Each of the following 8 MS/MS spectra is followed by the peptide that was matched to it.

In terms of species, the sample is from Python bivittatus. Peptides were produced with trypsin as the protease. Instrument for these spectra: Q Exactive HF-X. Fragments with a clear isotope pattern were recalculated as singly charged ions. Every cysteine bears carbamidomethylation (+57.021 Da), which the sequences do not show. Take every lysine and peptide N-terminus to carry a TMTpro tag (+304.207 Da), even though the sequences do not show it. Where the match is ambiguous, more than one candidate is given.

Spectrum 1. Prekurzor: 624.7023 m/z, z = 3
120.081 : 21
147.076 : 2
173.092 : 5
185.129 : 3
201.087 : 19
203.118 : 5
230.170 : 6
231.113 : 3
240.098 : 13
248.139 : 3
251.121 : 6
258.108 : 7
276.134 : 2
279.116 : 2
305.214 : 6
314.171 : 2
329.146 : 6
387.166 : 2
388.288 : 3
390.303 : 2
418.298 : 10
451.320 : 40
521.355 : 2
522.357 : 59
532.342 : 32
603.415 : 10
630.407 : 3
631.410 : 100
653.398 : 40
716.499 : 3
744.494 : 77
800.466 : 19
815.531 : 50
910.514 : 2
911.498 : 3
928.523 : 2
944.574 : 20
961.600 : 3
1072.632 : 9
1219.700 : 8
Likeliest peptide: INVLAEQFMAK (confidence 99%)
Bonds covered: 10 of 10
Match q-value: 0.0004
Taxon: Python bivittatus
Residues the ladder does not order: none
Fragment matches:
120.081 : 21 <immonium F>
147.076 : 2 <n/a>
173.092 : 5 <internal AE-CO>
185.129 : 3 <internal LA>
201.087 : 19 <internal AE>
203.118 : 5 <n/a>
230.170 : 6 <n/a>
231.113 : 3 <n/a>
240.098 : 13 <internal EQ-H2O>
248.139 : 3 <internal QF-CO>
251.121 : 6 <internal FM-CO>
258.108 : 7 <internal EQ>
276.134 : 2 <internal QF>
279.116 : 2 <internal FM>
305.214 : 6 <cleaved tag>
314.171 : 2 <internal LAE>
329.146 : 6 <internal AEQ>
387.166 : 2 <n/a>
388.288 : 3 <n/a>
390.303 : 2 <a1>
418.298 : 10 <b1>
451.320 : 40 <y1>
521.355 : 2 <n/a>
522.357 : 59 <y2>
532.342 : 32 <b2>
603.415 : 10 <a3>
630.407 : 3 <n/a>
631.410 : 100 <b3>
653.398 : 40 <y3>
716.499 : 3 <a4>
744.494 : 77 <b4>
800.466 : 19 <y4>
815.531 : 50 <b5>
910.514 : 2 <n/a>
911.498 : 3 <y5-NH3>
928.523 : 2 <y5>
944.574 : 20 <b6>
961.600 : 3 <n/a>
1072.632 : 9 <b7>
1219.700 : 8 <b8>

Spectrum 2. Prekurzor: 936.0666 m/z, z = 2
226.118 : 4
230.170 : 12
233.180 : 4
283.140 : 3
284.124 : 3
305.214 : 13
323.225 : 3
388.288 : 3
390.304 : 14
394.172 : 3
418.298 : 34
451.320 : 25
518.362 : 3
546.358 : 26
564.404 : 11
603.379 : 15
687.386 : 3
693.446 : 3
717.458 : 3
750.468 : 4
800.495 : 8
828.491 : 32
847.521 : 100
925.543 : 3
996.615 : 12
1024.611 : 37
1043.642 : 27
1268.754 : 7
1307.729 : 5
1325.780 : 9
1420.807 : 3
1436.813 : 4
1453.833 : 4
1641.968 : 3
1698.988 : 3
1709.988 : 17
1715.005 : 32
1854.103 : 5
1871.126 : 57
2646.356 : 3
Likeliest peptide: IQGPQPVPGEIK (confidence 99%)
Bonds covered: 10 of 11
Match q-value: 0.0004
Taxon: Python bivittatus
Residues the ladder does not order: P4-Q5
Fragment matches:
226.118 : 4 <internal PQ>
230.170 : 12 <n/a>
233.180 : 4 <n/a>
283.140 : 3 <internal QGP>
284.124 : 3 <internal PGE>
305.214 : 13 <cleaved tag>
323.225 : 3 <n/a>
388.288 : 3 <n/a>
390.304 : 14 <a1>
394.172 : 3 <n/a>
418.298 : 34 <b1>
451.320 : 25 <y1>
518.362 : 3 <a2>
546.358 : 26 <b2>
564.404 : 11 <y2>
603.379 : 15 <b3>
687.386 : 3 <n/a>
693.446 : 3 <y3>
717.458 : 3 <n/a>
750.468 : 4 <y4>
800.495 : 8 <a5>
828.491 : 32 <b5>
847.521 : 100 <y5>
925.543 : 3 <b6>
996.615 : 12 <a7>
1024.611 : 37 <b7>
1043.642 : 27 <y7>
1268.754 : 7 <y9>
1307.729 : 5 <b10>
1325.780 : 9 <y10>
1420.807 : 3 <b11>
1436.813 : 4 <y11-NH3>
1453.833 : 4 <y11>
1641.968 : 3 <n/a>
1698.988 : 3 <n/a>
1709.988 : 17 <n/a>
1715.005 : 32 <n/a>
1854.103 : 5 <n/a>
1871.126 : 57 <parent>
2646.356 : 3 <n/a>

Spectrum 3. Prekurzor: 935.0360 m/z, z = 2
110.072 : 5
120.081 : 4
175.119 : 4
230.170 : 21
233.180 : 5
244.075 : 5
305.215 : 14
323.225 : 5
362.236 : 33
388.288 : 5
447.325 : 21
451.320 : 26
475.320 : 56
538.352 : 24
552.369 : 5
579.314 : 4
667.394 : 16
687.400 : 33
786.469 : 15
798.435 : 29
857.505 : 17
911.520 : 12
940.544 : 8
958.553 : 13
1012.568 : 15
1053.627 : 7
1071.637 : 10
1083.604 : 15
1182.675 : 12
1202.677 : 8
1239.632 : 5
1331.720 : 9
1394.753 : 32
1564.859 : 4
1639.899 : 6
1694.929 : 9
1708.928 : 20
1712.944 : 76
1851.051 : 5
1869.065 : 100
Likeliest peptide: GLPDVATIMESK (confidence 99%)
Bonds covered: 10 of 11
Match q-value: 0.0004
Taxon: Python bivittatus
Residues the ladder does not order: P3-D4
Fragment matches:
110.072 : 5 <n/a>
120.081 : 4 <n/a>
175.119 : 4 <n/a>
230.170 : 21 <n/a>
233.180 : 5 <n/a>
244.075 : 5 <n/a>
305.215 : 14 <cleaved tag>
323.225 : 5 <n/a>
362.236 : 33 <b1>
388.288 : 5 <n/a>
447.325 : 21 <a2>
451.320 : 26 <y1>
475.320 : 56 <b2>
538.352 : 24 <y2>
552.369 : 5 <n/a>
579.314 : 4 <n/a>
667.394 : 16 <y3>
687.400 : 33 <b4>
786.469 : 15 <b5>
798.435 : 29 <y4>
857.505 : 17 <b6>
911.520 : 12 <y5>
940.544 : 8 <b7-H2O>
958.553 : 13 <b7>
1012.568 : 15 <y6>
1053.627 : 7 <b8-H2O>
1071.637 : 10 <b8>
1083.604 : 15 <y7>
1182.675 : 12 <y8>
1202.677 : 8 <b9>
1239.632 : 5 <n/a>
1331.720 : 9 <b10>
1394.753 : 32 <y10>
1564.859 : 4 <n/a>
1639.899 : 6 <n/a>
1694.929 : 9 <n/a>
1708.928 : 20 <n/a>
1712.944 : 76 <n/a>
1851.051 : 5 <n/a>
1869.065 : 100 <parent>

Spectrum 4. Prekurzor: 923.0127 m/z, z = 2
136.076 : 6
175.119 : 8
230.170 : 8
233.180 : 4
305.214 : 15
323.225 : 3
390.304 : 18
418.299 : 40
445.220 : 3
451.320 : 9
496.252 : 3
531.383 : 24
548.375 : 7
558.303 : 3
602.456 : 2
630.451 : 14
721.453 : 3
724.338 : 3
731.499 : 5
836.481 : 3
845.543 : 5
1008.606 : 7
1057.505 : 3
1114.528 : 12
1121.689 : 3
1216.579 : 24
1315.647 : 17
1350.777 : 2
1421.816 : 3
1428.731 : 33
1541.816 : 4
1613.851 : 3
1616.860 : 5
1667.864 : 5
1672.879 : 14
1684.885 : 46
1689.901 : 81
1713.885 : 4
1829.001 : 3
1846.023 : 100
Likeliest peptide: ILVTGGYINNAYSR (confidence 99%)
Bonds covered: 10 of 13
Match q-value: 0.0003
Taxon: Python bivittatus
Residues the ladder does not order: A11-S13
Fragment matches:
136.076 : 6 <immonium Y>
175.119 : 8 <y1>
230.170 : 8 <n/a>
233.180 : 4 <n/a>
305.214 : 15 <cleaved tag>
323.225 : 3 <n/a>
390.304 : 18 <a1>
418.299 : 40 <b1>
445.220 : 3 <n/a>
451.320 : 9 <n/a>
496.252 : 3 <y4>
531.383 : 24 <b2>
548.375 : 7 <n/a>
558.303 : 3 <n/a>
602.456 : 2 <a3>
630.451 : 14 <b3>
721.453 : 3 <n/a>
724.338 : 3 <y6>
731.499 : 5 <b4>
836.481 : 3 <n/a>
845.543 : 5 <b6>
1008.606 : 7 <b7>
1057.505 : 3 <y9>
1114.528 : 12 <y10>
1121.689 : 3 <b8>
1216.579 : 24 <n/a>
1315.647 : 17 <n/a>
1350.777 : 2 <n/a>
1421.816 : 3 <n/a>
1428.731 : 33 <n/a>
1541.816 : 4 <n/a>
1613.851 : 3 <n/a>
1616.860 : 5 <n/a>
1667.864 : 5 <n/a>
1672.879 : 14 <n/a>
1684.885 : 46 <n/a>
1689.901 : 81 <n/a>
1713.885 : 4 <n/a>
1829.001 : 3 <n/a>
1846.023 : 100 <n/a>

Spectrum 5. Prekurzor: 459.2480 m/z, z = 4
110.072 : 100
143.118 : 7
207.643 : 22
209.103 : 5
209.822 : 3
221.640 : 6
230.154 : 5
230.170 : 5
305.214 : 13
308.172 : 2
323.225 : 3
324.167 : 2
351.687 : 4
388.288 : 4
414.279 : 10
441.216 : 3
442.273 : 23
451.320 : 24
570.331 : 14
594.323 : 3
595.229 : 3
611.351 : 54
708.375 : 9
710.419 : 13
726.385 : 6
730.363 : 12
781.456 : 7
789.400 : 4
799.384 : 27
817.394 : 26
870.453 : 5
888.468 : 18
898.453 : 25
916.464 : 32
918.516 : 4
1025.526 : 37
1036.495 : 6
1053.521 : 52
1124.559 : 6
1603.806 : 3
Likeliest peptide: HQCSVHAVCK (confidence 99%)
Bonds covered: 9 of 9
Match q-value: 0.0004
Taxon: Python bivittatus
Residues the ladder does not order: none
Fragment matches:
110.072 : 100 <immonium H>
143.118 : 7 <n/a>
207.643 : 22 <n/a>
209.103 : 5 <internal HA>
209.822 : 3 <n/a>
221.640 : 6 <b1 2+>
230.154 : 5 <n/a>
230.170 : 5 <n/a>
305.214 : 13 <cleaved tag>
308.172 : 2 <internal VHA>
323.225 : 3 <n/a>
324.167 : 2 <internal SVH>
351.687 : 4 <n/a>
388.288 : 4 <n/a>
414.279 : 10 <a1>
441.216 : 3 <n/a>
442.273 : 23 <b1>
451.320 : 24 <y1>
570.331 : 14 <b2>
594.323 : 3 <y2-NH3>
595.229 : 3 <n/a>
611.351 : 54 <y2>
708.375 : 9 <n/a>
710.419 : 13 <y3>
726.385 : 6 <n/a>
730.363 : 12 <b3>
781.456 : 7 <y4>
789.400 : 4 <a4>
799.384 : 27 <b4-H2O>
817.394 : 26 <b4>
870.453 : 5 <n/a>
888.468 : 18 <a5>
898.453 : 25 <b5-H2O>
916.464 : 32 <b5>
918.516 : 4 <y5>
1025.526 : 37 <a6>
1036.495 : 6 <b6-NH3>
1053.521 : 52 <b6>
1124.559 : 6 <b7>
1603.806 : 3 <n/a>

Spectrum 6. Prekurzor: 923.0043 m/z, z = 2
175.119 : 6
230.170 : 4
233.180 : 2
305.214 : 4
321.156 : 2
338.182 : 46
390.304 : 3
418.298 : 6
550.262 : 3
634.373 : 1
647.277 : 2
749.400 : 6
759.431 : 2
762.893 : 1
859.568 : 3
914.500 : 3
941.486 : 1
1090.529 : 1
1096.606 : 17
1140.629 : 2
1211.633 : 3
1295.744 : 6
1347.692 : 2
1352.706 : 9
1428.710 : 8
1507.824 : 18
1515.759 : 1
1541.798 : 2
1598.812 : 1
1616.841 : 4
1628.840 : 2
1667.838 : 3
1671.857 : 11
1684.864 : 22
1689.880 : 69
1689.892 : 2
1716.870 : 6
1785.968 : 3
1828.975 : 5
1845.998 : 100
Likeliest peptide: ISEDKNPDYR (confidence 99%)
Bonds covered: 6 of 9
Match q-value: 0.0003
Taxon: Python bivittatus
Residues the ladder does not order: S2-E3, K5-N6, P7-D8
Fragment matches:
175.119 : 6 <y1>
230.170 : 4 <n/a>
233.180 : 2 <n/a>
305.214 : 4 <cleaved tag>
321.156 : 2 <y2-NH3>
338.182 : 46 <y2>
390.304 : 3 <a1>
418.298 : 6 <b1>
550.262 : 3 <y4>
634.373 : 1 <b3>
647.277 : 2 <y5-NH3>
749.400 : 6 <b4>
759.431 : 2 <internal DKNP>
762.893 : 1 <n/a>
859.568 : 3 <n/a>
914.500 : 3 <n/a>
941.486 : 1 <n/a>
1090.529 : 1 <n/a>
1096.606 : 17 <y6>
1140.629 : 2 <n/a>
1211.633 : 3 <y7>
1295.744 : 6 <b6>
1347.692 : 2 <n/a>
1352.706 : 9 <n/a>
1428.710 : 8 <n/a>
1507.824 : 18 <b8>
1515.759 : 1 <n/a>
1541.798 : 2 <n/a>
1598.812 : 1 <n/a>
1616.841 : 4 <n/a>
1628.840 : 2 <n/a>
1667.838 : 3 <n/a>
1671.857 : 11 <n/a>
1684.864 : 22 <n/a>
1689.880 : 69 <n/a>
1689.892 : 2 <n/a>
1716.870 : 6 <n/a>
1785.968 : 3 <n/a>
1828.975 : 5 <n/a>
1845.998 : 100 <n/a>

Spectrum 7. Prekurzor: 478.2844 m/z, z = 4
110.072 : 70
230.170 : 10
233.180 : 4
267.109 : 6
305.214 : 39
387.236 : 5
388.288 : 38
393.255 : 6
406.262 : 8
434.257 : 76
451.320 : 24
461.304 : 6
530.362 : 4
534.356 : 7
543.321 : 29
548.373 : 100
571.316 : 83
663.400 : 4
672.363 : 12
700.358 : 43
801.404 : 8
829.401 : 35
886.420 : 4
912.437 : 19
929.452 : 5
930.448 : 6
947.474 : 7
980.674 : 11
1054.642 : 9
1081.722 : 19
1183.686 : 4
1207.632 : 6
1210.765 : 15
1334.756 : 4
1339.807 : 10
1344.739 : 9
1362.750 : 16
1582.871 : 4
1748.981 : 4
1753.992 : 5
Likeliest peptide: EHEETKPK (confidence 99%)
Bonds covered: 7 of 7
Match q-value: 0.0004
Taxon: Python bivittatus
Residues the ladder does not order: none
Fragment matches:
110.072 : 70 <immonium H>
230.170 : 10 <n/a>
233.180 : 4 <n/a>
267.109 : 6 <internal HE>
305.214 : 39 <cleaved tag>
387.236 : 5 <n/a>
388.288 : 38 <n/a>
393.255 : 6 <n/a>
406.262 : 8 <a1>
434.257 : 76 <b1>
451.320 : 24 <y1>
461.304 : 6 <n/a>
530.362 : 4 <y2-H2O>
534.356 : 7 <internal TK>
543.321 : 29 <a2>
548.373 : 100 <y2>
571.316 : 83 <b2>
663.400 : 4 <internal ETK>
672.363 : 12 <a3>
700.358 : 43 <b3>
801.404 : 8 <a4>
829.401 : 35 <b4>
886.420 : 4 <n/a>
912.437 : 19 <b5-H2O>
929.452 : 5 <n/a>
930.448 : 6 <b5>
947.474 : 7 <n/a>
980.674 : 11 <y3>
1054.642 : 9 <n/a>
1081.722 : 19 <y4>
1183.686 : 4 <n/a>
1207.632 : 6 <n/a>
1210.765 : 15 <y5>
1334.756 : 4 <a6>
1339.807 : 10 <y6>
1344.739 : 9 <b6-H2O>
1362.750 : 16 <b6>
1582.871 : 4 <n/a>
1748.981 : 4 <n/a>
1753.992 : 5 <n/a>

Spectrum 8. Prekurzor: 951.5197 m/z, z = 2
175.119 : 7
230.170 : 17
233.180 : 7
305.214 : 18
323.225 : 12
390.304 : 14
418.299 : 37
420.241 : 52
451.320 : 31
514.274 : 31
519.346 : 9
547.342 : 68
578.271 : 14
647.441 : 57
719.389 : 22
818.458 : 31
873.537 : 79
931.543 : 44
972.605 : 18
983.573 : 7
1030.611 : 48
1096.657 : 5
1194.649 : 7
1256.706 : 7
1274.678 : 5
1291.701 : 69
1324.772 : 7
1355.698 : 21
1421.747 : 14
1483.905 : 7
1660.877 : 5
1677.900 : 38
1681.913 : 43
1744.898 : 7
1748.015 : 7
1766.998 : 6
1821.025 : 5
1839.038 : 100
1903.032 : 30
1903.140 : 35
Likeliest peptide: LEPPELILDANM(ox)AR (confidence 90%)
Bonds covered: 6 of 13
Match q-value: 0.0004
Taxon: Python bivittatus
Residues the ladder does not order: P3-L6, L8-D9, A10-A13
Fragment matches:
175.119 : 7 <y1>
230.170 : 17 <n/a>
233.180 : 7 <n/a>
305.214 : 18 <cleaved tag>
323.225 : 12 <n/a>
390.304 : 14 <a1>
418.299 : 37 <b1>
420.241 : 52 <n/a>
451.320 : 31 <n/a>
514.274 : 31 <y5-CH4SO>
519.346 : 9 <a2>
547.342 : 68 <b2>
578.271 : 14 <y5>
647.441 : 57 <n/a>
719.389 : 22 <n/a>
818.458 : 31 <n/a>
873.537 : 79 <n/a>
931.543 : 44 <n/a>
972.605 : 18 <n/a>
983.573 : 7 <b6>
1030.611 : 48 <n/a>
1096.657 : 5 <b7>
1194.649 : 7 <y11-CH4SO>
1256.706 : 7 <n/a>
1274.678 : 5 <n/a>
1291.701 : 69 <y12-CH4SO>
1324.772 : 7 <b9>
1355.698 : 21 <y12>
1421.747 : 14 <n/a>
1483.905 : 7 <n/a>
1660.877 : 5 <n/a>
1677.900 : 38 <n/a>
1681.913 : 43 <n/a>
1744.898 : 7 <n/a>
1748.015 : 7 <n/a>
1766.998 : 6 <n/a>
1821.025 : 5 <n/a>
1839.038 : 100 <n/a>
1903.032 : 30 <n/a>
1903.140 : 35 <n/a>